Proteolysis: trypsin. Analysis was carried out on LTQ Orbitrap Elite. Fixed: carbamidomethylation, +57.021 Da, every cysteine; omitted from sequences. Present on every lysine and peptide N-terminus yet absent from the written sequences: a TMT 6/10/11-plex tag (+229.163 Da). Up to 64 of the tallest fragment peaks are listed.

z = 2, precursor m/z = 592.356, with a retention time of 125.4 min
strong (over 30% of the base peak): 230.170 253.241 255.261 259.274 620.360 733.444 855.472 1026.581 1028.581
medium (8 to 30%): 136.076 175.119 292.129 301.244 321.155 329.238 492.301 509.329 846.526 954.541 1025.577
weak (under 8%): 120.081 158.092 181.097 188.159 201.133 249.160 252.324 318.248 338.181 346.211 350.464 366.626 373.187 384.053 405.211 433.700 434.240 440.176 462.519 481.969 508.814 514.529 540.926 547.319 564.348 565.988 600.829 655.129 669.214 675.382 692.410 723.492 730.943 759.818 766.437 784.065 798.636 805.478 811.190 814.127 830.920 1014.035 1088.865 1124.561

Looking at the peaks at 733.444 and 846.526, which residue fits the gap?
With a residue mass of 113.084, leucine or isoleucine (L/I) matches the gap of 113.082.

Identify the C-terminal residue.
Arginine (R).

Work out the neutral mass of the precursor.
Applying (m/z − 1.00728) × 2 yields 1182.697 Da.

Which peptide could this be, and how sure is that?
VYQILYR
Reliability: very strong

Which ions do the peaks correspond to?
immonium Y at 136.08, y1-NH3 at 158.09, y1 at 175.12, tag ion at 230.17, a1 at 301.24, y2-NH3 at 321.16, b1 at 329.24, y2 at 338.18, int YQI at 405.21, y3-NH3 at 434.24, b2 at 492.30, y4-NH3 at 547.32, y4 at 564.35, b3 at 620.36, y5-NH3 at 675.38, y5 at 692.41, b4 at 733.44, b5 at 846.53, y6 at 855.47